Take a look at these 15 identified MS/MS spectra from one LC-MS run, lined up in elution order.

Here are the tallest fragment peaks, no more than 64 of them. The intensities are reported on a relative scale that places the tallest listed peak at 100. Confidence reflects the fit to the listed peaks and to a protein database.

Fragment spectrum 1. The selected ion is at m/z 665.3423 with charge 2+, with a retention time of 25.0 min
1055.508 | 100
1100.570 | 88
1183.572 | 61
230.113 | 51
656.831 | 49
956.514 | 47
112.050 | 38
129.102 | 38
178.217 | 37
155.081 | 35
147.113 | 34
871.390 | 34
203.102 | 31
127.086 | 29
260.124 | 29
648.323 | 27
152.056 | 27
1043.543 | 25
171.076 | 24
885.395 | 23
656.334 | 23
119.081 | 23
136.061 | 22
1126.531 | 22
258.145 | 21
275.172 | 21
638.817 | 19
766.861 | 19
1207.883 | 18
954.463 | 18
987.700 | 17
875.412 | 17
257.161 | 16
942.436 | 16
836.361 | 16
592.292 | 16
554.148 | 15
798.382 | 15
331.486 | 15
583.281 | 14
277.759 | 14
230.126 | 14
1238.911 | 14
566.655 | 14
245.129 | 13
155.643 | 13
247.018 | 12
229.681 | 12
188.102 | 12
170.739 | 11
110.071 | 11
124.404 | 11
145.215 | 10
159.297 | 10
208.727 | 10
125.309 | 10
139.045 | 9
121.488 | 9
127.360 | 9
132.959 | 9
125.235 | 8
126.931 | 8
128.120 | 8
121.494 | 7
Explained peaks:
147.113 y1
275.172 y2
956.514 y8
1043.543 y9
1100.570 y10
230.113 b2
871.390 b8
942.436 b9
1055.508 b10
1183.572 b11
592.292 b11(2+)
129.102 y1-H2O
257.161 y2-H2O
258.145 y2-NH3
583.281 b11-H2O(2+)
656.334 precursor-H2O(2+)
656.831 precursor-NH3(2+)
Candidate sequences:
1) TQGSPERDALQK (prob. 99%)
Modifications: none
Formula: C54H92N18O21
Matched intensity: 45%
Protein: Delta-1-pyrroline-5-carboxylate dehydrogenase, mitochondrial (ALDH4A1, P30038)
Residues: 41-52
Species: Homo sapiens
Observed mass: 1328.670 Da
Order not shown by the fragments: T1-Q2, P5-D8

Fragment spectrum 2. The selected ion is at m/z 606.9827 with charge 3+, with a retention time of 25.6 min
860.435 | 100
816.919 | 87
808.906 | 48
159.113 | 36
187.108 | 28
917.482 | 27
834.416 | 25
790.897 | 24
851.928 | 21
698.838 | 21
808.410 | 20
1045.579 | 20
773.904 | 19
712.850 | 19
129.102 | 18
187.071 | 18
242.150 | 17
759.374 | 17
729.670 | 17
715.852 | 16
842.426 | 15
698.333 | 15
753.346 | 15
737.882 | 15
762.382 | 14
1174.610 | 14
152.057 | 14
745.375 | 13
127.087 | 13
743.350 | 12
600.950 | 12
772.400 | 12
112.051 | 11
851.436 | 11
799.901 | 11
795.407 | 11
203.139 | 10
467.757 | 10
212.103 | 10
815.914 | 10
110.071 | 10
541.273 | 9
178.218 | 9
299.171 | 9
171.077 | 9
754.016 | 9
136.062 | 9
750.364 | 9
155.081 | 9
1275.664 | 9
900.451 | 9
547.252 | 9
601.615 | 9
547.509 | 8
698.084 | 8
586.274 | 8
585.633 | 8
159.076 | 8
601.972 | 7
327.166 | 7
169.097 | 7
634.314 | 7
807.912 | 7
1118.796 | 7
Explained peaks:
203.139 y2
917.482 y9
1045.579 y10
1174.610 y11
1275.664 y12
737.882 y14(2+)
816.919 y16(2+)
860.435 y17(2+)
187.108 b2
808.906 b16(2+)
900.451 y9-NH3
807.912 y16-H2O(2+)
808.410 y16-NH3(2+)
851.436 y17-H2O(2+)
851.928 y17-NH3(2+)
169.097 b2-H2O
327.166 b4-H2O
799.901 b16-H2O(2+)
159.113 a2
159.076 internal SA
242.150 internal QL
Candidate sequences:
1) VSSAAQTEKGGRTQSQLA (prob. 90%)
Modifications: none
Formula: C73H127N25O29
Matched intensity: 49%
Protein: Glutaryl-CoA dehydrogenase, mitochondrial (GCDH, Q92947)
Residues: 24-41
Species: Homo sapiens
Observed mass: 1817.926 Da
Order not shown by the fragments: S3-A4, A5-Q6, G10-Q16, L17-A18

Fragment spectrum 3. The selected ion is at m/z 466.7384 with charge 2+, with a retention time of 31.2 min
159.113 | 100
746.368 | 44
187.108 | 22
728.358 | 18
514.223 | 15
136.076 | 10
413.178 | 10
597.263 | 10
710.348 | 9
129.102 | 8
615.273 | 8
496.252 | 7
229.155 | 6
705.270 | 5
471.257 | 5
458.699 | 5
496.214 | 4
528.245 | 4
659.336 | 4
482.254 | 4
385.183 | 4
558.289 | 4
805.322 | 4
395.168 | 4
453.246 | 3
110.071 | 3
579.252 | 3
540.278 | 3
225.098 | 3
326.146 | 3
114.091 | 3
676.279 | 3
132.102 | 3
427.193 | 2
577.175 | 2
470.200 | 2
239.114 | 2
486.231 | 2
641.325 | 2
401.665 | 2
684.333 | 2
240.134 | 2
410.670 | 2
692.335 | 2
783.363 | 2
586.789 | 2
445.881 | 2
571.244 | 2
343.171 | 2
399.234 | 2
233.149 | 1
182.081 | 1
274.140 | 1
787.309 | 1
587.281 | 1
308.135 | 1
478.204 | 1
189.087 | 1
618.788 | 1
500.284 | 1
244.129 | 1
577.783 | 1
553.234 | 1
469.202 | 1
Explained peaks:
132.102 y1
233.149 y2
471.257 y4
558.289 y5
659.336 y6
746.368 y7
187.108 b2
274.140 b3
114.091 y1-H2O
453.246 y4-H2O
540.278 y5-H2O
641.325 y6-H2O
728.358 y7-H2O
783.363 b8-H2O
159.113 a2
189.087 internal ST
225.098 internal SH
239.114 internal HT
308.135 internal TSH-H2O
326.146 internal TSH
413.178 internal STSH
427.193 internal TSHT
110.071 imm(H)
Candidate sequences:
1) SVSTSHTTI (prob. 99%)
Modifications: none
Formula: C38H65N11O16
Matched intensity: 62%
Protein: Keratin, type II cytoskeletal 1 (KRT1, P04264)
Residues: 504-512
Species: Homo sapiens
Observed mass: 931.462 Da
Order not shown by the fragments: S1-V2, H6-T7

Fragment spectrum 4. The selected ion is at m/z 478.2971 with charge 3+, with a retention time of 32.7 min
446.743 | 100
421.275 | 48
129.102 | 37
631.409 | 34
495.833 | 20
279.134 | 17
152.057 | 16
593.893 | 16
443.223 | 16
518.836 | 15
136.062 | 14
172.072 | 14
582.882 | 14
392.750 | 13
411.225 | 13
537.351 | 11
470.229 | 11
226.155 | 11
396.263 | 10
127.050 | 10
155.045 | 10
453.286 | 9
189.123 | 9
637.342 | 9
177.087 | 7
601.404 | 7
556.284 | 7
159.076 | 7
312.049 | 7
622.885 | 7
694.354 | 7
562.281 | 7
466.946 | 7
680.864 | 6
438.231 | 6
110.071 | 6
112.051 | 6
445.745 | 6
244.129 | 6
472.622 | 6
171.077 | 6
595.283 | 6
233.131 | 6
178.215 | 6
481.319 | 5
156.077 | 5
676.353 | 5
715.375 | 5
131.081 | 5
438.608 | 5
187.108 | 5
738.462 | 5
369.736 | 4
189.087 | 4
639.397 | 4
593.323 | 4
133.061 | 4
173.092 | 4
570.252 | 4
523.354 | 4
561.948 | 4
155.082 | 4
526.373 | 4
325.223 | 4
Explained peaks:
189.123 y2
601.404 y6
738.462 y7
369.736 y7(2+)
518.836 y10(2+)
582.882 y11(2+)
631.409 y12(2+)
421.275 y12(3+)
172.072 b2
622.885 b12(2+)
155.045 b2-NH3
472.622 precursor-NH3(3+)
110.071 imm(H)
Candidate sequences:
1) GNPKVKAHGKKVLG (prob. 90%)
Modifications: none
Formula: C64H113N21O16
Matched intensity: 26%
Observed mass: 1431.869 Da
Order not shown by the fragments: G1-N2, V5-A7, G9-V12, L13-G14

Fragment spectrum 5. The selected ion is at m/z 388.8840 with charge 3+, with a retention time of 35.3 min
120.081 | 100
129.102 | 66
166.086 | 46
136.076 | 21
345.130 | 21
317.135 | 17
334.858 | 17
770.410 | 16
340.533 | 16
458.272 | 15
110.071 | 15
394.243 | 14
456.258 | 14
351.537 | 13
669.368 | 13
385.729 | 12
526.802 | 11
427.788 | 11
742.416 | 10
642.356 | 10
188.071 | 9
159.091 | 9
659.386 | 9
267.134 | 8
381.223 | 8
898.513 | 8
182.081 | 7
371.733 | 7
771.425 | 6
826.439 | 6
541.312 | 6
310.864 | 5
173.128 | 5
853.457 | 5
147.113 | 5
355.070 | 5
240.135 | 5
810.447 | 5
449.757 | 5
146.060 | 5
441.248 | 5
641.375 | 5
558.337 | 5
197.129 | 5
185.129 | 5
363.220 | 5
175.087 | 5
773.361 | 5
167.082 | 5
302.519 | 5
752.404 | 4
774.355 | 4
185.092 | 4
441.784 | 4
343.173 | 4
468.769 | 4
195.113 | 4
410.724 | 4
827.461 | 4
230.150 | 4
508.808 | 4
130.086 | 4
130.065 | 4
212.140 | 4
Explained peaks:
166.086 y1
267.134 y2
230.150 b2
385.729 b7(2+)
898.513 b8
449.757 b8(2+)
212.140 b2-H2O
441.248 b8-NH3(2+)
120.081 imm(F)
Candidate sequences:
1) KTAIREAQTF (prob. 90%)
Modifications: none
Formula: C51H85N15O16
Matched intensity: 28%
Protein: Tyrosine-protein kinase BAZ1B (BAZ1B, Q9UIG0)
Residues: 1153-1162
Species: Homo sapiens
Observed mass: 1163.630 Da
Order not shown by the fragments: K1-T2, A3-A7

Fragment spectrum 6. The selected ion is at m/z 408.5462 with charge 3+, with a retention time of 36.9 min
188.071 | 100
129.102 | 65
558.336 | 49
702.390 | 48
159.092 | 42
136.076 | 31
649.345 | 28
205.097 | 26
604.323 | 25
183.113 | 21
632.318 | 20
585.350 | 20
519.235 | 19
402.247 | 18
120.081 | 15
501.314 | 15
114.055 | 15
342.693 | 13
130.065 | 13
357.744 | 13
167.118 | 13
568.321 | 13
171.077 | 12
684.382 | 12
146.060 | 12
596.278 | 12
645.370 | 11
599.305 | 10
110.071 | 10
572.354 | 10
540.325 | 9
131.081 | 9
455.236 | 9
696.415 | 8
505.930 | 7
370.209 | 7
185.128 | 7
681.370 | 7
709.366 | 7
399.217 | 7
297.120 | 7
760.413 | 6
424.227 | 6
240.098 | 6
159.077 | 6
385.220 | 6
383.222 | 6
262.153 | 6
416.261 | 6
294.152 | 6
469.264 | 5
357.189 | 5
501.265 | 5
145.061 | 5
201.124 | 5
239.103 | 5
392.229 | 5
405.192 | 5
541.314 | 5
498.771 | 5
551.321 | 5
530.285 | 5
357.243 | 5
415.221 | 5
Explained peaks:
205.097 y1
405.192 b3
519.235 b4
632.318 b5
760.413 b6
424.227 b7(2+)
455.236 b4-CH4SO
568.321 b5-CH4SO
696.415 b6-CH4SO
415.221 b7-H2O(2+)
501.265 b9-H2O(2+)
604.323 a5
159.092 imm(W)
Candidate sequences:
1) RTM[Oxidation]NIKSATW (prob. 90%)
Modifications: oxidation on M3
Formula: C52H86N16O16S
Matched intensity: 21%
Protein: Hypoxia-inducible factor 1-alpha (HIF1A, Q16665)
Residues: 180-189
Species: Homo sapiens
Observed mass: 1222.617 Da
Order not shown by the fragments: R1-M3, A8-T9

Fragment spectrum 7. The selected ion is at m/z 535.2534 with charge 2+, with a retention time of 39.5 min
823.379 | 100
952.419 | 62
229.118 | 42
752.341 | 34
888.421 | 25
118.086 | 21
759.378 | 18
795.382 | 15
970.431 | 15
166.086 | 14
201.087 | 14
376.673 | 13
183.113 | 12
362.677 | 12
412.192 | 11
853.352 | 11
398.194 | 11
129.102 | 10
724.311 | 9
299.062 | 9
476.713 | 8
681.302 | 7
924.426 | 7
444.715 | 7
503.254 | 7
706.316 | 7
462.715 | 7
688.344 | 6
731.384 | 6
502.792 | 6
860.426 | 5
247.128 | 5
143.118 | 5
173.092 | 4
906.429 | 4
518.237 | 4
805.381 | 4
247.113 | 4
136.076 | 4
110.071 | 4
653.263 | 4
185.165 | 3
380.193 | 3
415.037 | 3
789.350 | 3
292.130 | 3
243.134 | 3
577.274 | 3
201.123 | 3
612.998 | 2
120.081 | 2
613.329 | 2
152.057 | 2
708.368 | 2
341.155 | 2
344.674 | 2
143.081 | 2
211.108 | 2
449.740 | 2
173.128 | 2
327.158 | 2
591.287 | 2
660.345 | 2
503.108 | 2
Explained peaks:
118.086 y1
247.128 y2
708.368 y6
970.431 y8
247.113 b2
518.237 b4
681.302 b5
341.155 b5(2+)
752.341 b6
376.673 b6(2+)
823.379 b7
412.192 b7(2+)
952.419 b8
476.713 b8(2+)
229.118 y2-H2O
906.429 y8-CH4SO
183.113 b2-CH4SO
688.344 b6-CH4SO
759.378 b7-CH4SO
888.421 b8-CH4SO
795.382 a7
924.426 a8
503.254 precursor-CH4SO(2+)
143.081 internal AA
173.092 internal AE-CO
201.087 internal AE
136.076 imm(Y)
Candidate sequences:
1) VM[Oxidation]DRYAAEV (prob. 99%)
Modifications: oxidation on M2
Formula: C45H72N12O16S
Matched intensity: 72%
Protein: Thyroid hormone-inducible hepatic protein (THRSP, Q92748)
Residues: 16-24
Species: Homo sapiens
Observed mass: 1068.492 Da
Order not shown by the fragments: none

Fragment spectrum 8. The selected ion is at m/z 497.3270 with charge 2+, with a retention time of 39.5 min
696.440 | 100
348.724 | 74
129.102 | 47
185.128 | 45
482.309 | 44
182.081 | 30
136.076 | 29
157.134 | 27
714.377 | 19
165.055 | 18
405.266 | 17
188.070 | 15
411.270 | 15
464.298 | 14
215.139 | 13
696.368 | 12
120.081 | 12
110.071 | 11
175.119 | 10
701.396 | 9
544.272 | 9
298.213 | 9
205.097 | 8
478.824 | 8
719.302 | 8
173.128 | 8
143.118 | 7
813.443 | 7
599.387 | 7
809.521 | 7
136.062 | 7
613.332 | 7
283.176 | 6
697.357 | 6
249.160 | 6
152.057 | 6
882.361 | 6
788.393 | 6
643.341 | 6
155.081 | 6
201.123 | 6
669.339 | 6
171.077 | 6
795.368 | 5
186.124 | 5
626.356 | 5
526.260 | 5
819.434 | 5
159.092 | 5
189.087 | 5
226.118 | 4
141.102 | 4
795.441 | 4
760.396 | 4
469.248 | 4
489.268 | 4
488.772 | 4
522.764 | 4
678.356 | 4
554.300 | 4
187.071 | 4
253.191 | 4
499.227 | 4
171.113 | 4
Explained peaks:
215.139 y2
599.387 y6
696.440 y7
348.724 y7(2+)
809.521 y8
405.266 y8(2+)
185.128 b2
298.213 b3
157.134 a2
283.176 internal PGK
411.270 internal PGKK
482.309 internal PGKKA
Candidate sequences:
1) ALIPGKKAPV (prob. 90%)
Modifications: none
Formula: C47H84N12O11
Matched intensity: 45%
Protein: NAD(P) transhydrogenase, mitochondrial (NNT, Q13423)
Residues: 318-327
Species: Homo sapiens
Observed mass: 992.639 Da
Order not shown by the fragments: A1-L2, G5-A8, P9-V10

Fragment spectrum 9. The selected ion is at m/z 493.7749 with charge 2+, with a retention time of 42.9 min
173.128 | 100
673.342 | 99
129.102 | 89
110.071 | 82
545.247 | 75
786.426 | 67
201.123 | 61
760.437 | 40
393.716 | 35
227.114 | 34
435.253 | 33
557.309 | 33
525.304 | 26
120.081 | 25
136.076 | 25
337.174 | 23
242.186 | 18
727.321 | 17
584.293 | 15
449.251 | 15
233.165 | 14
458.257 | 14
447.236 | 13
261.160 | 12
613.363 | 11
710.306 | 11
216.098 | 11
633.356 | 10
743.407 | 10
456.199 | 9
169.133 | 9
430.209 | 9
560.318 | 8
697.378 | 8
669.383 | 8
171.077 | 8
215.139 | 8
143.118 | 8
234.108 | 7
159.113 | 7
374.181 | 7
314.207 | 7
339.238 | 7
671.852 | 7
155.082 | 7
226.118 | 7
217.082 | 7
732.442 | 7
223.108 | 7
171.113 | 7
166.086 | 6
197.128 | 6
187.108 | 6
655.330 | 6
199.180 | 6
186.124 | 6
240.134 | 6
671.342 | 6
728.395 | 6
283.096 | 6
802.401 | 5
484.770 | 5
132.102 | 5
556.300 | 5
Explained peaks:
227.114 y2
374.181 y3
545.247 y5
673.342 y6
337.174 y6(2+)
786.426 y7
393.716 y7(2+)
201.123 b2
314.207 b3
613.363 b6
760.437 b7
449.251 b8(2+)
743.407 b7-NH3
173.128 a2
732.442 a7
484.770 precursor-H2O(2+)
186.124 internal KG
242.186 internal IK
447.236 internal KGNF
456.199 internal GNFH
110.071 imm(H)
120.081 imm(F)
Candidate sequences:
1) SLIKGNFHA (prob. 99%)
Modifications: none
Formula: C45H71N13O12
Matched intensity: 60%
Protein: Protein S100-A8 (S100A8, P05109)
Residues: 20-28
Species: Homo sapiens
Observed mass: 985.535 Da
Order not shown by the fragments: S1-L2, G5-N6

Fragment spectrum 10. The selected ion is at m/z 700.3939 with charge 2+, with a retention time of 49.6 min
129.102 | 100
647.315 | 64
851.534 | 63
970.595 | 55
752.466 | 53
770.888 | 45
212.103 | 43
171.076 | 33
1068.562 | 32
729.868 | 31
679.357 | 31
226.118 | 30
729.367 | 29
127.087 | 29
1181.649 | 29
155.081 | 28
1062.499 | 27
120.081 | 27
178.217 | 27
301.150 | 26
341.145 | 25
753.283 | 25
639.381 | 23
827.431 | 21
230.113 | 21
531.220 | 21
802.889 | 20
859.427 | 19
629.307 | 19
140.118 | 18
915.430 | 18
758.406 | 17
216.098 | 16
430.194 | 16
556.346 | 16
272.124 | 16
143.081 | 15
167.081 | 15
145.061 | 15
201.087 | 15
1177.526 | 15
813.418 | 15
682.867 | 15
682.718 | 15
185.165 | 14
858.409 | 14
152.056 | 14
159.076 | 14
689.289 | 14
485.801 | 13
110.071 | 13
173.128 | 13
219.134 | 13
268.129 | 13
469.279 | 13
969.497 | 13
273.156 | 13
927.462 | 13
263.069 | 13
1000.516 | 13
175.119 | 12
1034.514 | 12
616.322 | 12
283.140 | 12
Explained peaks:
219.134 y2
970.595 y10
485.801 y10(2+)
159.076 b2
230.113 b3
301.150 b4
430.194 b5
969.497 b11
1068.562 b12
1181.649 b13
212.103 b3-H2O
283.140 b4-H2O
273.156 a4
Candidate sequences:
1) ASAAEPVGSKAVLVT (prob. 99%)
Modifications: none
Formula: C61H106N16O21
Matched intensity: 20%
Protein: D-beta-hydroxybutyrate dehydrogenase, mitochondrial (BDH1, Q02338)
Residues: 47-61
Species: Homo sapiens
Observed mass: 1398.773 Da
Order not shown by the fragments: A1-S2, P6-A11, V14-T15

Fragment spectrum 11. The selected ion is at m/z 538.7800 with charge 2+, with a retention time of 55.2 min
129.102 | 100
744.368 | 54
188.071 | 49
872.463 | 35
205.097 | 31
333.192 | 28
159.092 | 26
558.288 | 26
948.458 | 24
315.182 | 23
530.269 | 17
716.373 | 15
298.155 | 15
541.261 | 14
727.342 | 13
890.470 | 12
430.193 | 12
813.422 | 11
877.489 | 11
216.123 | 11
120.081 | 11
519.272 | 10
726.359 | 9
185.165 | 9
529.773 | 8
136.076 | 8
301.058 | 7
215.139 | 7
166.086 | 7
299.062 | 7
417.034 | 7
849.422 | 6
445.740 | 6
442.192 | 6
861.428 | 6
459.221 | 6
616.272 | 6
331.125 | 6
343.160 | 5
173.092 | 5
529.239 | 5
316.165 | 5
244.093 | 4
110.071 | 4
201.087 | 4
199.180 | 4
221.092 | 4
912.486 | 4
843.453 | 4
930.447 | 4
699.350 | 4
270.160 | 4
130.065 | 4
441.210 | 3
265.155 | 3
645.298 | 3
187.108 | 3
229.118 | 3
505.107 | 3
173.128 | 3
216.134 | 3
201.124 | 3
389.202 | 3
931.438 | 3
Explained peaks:
205.097 y1
333.192 y2
519.272 y3
861.428 y6
948.458 y7
216.134 b2
459.221 b4
558.288 b5
744.368 b6
872.463 b7
315.182 y2-H2O
316.165 y2-NH3
930.447 y7-H2O
931.438 y7-NH3
441.210 b4-H2O
442.192 b4-NH3
541.261 b5-NH3
726.359 b6-H2O
727.342 b6-NH3
716.373 a6
529.773 precursor-H2O(2+)
530.269 precursor-NH3(2+)
201.124 internal EV-CO
229.118 internal EV
244.093 internal NE
331.125 internal SNE
343.160 internal NEV
430.193 internal SNEV
529.239 internal NEVW
159.092 imm(W)
Candidate sequences:
1) KSNEVWKW (prob. 99%)
Modifications: none
Formula: C51H73N13O13
Matched intensity: 54%
Protein: C-type lectin domain family 1 member B (CLEC1B, Q9P126)
Residues: 165-172
Species: Homo sapiens
Observed mass: 1075.545 Da
Order not shown by the fragments: N3-E4

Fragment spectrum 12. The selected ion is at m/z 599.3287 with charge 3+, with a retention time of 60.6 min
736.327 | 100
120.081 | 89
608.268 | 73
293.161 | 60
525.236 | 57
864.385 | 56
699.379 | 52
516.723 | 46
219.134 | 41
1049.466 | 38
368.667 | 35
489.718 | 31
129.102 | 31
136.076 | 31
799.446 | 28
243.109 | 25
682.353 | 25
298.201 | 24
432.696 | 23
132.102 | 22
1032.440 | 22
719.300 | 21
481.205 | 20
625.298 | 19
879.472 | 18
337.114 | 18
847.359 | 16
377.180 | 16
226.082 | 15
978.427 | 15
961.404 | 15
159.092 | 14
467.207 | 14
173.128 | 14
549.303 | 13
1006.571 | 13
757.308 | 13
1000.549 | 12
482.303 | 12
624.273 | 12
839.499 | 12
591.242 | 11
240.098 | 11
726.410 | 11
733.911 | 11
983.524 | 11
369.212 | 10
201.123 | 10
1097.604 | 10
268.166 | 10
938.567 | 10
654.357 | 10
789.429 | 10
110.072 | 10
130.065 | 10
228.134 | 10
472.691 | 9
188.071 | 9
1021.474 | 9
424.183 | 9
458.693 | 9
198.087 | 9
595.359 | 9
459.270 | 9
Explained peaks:
132.102 y1
219.134 y2
1000.549 y8
1097.604 y9
549.303 y9(2+)
699.379 b7
1006.571 b10
789.429 b14(2+)
201.123 y2-H2O
983.524 y8-NH3
682.353 b7-NH3
159.092 imm(W)
Candidate sequences:
1) KLASQGNPPLKEWQSL (prob. 90%)
Modifications: none
Formula: C81H130N22O24
Matched intensity: 16%
Protein: Peroxisomal bifunctional enzyme (EHHADH, Q08426)
Residues: 700-715
Species: Homo sapiens
Observed mass: 1794.964 Da
Order not shown by the fragments: K1-N7, P9-L10, K11-Q14

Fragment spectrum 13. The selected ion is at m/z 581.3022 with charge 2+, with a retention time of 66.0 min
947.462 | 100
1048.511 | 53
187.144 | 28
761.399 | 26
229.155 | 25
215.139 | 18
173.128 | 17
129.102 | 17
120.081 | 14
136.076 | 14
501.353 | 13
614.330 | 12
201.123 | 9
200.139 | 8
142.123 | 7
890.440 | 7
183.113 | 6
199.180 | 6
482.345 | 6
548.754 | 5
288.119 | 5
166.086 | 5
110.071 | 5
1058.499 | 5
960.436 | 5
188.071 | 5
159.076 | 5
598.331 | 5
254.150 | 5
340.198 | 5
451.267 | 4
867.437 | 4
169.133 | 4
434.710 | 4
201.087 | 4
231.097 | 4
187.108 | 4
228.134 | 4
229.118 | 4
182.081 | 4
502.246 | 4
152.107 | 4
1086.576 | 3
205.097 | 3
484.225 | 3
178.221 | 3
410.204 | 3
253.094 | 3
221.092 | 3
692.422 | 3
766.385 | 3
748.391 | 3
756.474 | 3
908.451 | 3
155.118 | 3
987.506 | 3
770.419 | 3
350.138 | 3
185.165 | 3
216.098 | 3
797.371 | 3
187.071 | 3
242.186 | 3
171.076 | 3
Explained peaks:
182.081 y1
451.267 y3
614.330 y4
761.399 y5
890.440 y6
947.462 y7
1048.511 y8
215.139 b2
867.437 b7
254.150 b3-H2O
187.144 a2
159.076 internal TG
187.071 internal GE
288.119 internal TGE
120.081 imm(F)
136.076 imm(Y)
Candidate sequences:
1) ITGEFYRIY (prob. 99%)
Modifications: none
Formula: C56H80N12O15
Matched intensity: 54%
Protein: Phospholipid phosphatase 3 (PLPP3, O14495)
Residues: 101-109
Species: Homo sapiens
Observed mass: 1160.590 Da
Order not shown by the fragments: none

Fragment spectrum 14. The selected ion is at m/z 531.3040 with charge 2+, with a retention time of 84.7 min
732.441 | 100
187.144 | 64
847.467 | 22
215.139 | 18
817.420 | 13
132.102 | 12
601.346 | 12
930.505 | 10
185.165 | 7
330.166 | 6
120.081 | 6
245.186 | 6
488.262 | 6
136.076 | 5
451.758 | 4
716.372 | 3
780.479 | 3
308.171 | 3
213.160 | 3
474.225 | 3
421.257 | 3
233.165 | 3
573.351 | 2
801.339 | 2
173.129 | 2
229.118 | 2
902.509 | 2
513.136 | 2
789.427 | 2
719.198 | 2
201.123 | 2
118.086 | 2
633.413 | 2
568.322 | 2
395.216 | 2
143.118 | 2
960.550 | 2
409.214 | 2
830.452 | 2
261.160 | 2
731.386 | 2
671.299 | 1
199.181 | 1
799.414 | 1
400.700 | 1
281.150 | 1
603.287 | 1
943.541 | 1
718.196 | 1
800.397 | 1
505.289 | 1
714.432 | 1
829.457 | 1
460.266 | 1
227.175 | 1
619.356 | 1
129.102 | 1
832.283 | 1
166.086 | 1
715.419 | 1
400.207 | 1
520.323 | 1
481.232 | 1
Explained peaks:
132.102 y1
245.186 y2
732.441 y6
847.467 y7
960.550 y8
215.139 b2
330.166 b3
817.420 b7
409.214 b7(2+)
930.505 b8
227.175 y2-H2O
714.432 y6-H2O
715.419 y6-NH3
829.457 y7-H2O
799.414 b7-H2O
800.397 b7-NH3
400.207 b7-H2O(2+)
400.700 b7-NH3(2+)
187.144 a2
789.427 a7
902.509 a8
201.123 internal LD-CO
229.118 internal LD
233.165 internal FL-CO
261.160 internal FL
488.262 internal PRSF
601.346 internal PRSFL
120.081 imm(F)
Candidate sequences:
1) TLDPRSFLL (prob. 99%)
Modifications: none
Formula: C49H80N12O14
Matched intensity: 80%
Protein: Proteinase-activated receptor 1 (F2R, P25116)
Residues: 37-45
Species: Homo sapiens
Observed mass: 1060.593 Da
Order not shown by the fragments: P4-F7
Likely interfering peptide: VLLGHIFYV (2+, m/z 530.81): y1 118.086, b2 213.160, y2 281.150, b5 520.323, b6 633.413, b7 780.479, b8 943.541

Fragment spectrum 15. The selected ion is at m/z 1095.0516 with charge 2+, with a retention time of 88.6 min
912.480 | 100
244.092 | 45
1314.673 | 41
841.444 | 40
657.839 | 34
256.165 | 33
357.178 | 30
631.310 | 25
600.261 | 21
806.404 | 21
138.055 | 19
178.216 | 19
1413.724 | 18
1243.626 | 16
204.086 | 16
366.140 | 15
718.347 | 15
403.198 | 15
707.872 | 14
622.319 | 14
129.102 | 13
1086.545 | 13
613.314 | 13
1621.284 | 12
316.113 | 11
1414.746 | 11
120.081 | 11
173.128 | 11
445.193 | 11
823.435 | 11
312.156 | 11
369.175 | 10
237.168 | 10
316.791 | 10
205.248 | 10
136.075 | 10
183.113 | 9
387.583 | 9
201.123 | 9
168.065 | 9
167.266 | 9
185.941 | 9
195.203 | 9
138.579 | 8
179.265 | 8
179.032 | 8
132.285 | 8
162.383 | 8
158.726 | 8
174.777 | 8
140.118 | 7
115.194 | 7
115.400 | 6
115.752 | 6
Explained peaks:
244.092 b2
357.178 b3
600.261 b5
841.444 b7
912.480 b8
1243.626 b11
622.319 b11(2+)
1314.673 b12
657.839 b12(2+)
1413.724 b13
823.435 b7-H2O
613.314 b11-H2O(2+)
806.404 b15-H2O(2+)
1086.545 precursor-NH3(2+)
173.128 internal SI-CO
183.113 internal SI-H2O
201.123 internal SI
316.113 internal EDA
403.198 internal APSF
445.193 internal SIED
631.310 internal PSFAVE
120.081 imm(F)
Candidate sequences:
1) NEINEKIAPSFAVESIEDAL (prob. 90%)
Modifications: none
Formula: C96H153N23O35
Matched intensity: 60%
Protein: Carbamoyl-phosphate synthase [ammonia], mitochondrial (CPS1, P31327)
Residues: 555-574
Species: Homo sapiens
Observed mass: 2188.089 Da
Order not shown by the fragments: N1-E2, N4-E5, K6-I7, P9-F11, E14-L20

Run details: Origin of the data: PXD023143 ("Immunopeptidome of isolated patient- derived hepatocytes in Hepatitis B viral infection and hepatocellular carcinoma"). Organism(s): Homo sapiens. Sample details: extract: HLA-I bound peptides (immunoprecipitation). No enzymatic digestion preceded the measurement of these peptides. The instrument was Orbitrap Fusion Lumos, and the fragmentation method was HCD.